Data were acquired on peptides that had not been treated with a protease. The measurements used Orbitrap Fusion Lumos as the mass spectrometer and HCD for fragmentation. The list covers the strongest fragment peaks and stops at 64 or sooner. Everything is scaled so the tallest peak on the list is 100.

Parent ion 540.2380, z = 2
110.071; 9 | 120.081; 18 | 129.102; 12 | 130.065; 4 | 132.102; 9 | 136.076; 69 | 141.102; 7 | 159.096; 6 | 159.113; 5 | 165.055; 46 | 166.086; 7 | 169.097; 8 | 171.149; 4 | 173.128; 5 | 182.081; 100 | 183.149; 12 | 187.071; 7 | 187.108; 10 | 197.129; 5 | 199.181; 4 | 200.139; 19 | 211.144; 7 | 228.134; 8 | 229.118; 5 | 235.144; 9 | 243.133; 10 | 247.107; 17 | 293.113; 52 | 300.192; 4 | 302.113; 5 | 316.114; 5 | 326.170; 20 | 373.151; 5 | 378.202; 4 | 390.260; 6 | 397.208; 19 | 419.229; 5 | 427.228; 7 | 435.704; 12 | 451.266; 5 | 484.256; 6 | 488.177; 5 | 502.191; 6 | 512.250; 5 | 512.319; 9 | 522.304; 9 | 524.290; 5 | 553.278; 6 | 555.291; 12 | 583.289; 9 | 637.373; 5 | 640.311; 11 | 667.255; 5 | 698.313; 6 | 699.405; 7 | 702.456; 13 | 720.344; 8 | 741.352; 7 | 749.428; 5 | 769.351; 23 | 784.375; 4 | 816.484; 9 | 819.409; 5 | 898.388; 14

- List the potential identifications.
  APIDWGEEY [99%]

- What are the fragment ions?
  182.081  y(1)
136.076  imm Y
293.113  y(2)-H2O
769.351  b(7)
326.170  int. PID
397.208  b(4)
898.388  b(8)
555.291  a(5)
183.149  int. PI-CO
640.311  b(6)
583.289  b(5)
169.097  b(2)
211.144  int. PI
187.071  int. GE
741.352  a(7)
141.102  a(2)
502.191  int. WGEE
698.313  int. PIDWGE
488.177  int. DWGE
302.113  int. DW
316.114  int. GEE
373.151  int. WGE
229.118  int. ID
512.250  int. PIDW

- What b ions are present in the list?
  b2, b4, b5, b6, b7 and b8.

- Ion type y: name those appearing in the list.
  y1.

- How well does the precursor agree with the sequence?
  The calculated m/z equals 540.2376; accordingly, the error equals +0.7 ppm.

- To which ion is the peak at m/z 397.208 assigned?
  At m/z 397.208: b(4), corresponding to the first 4 residues (APID), charge 1+.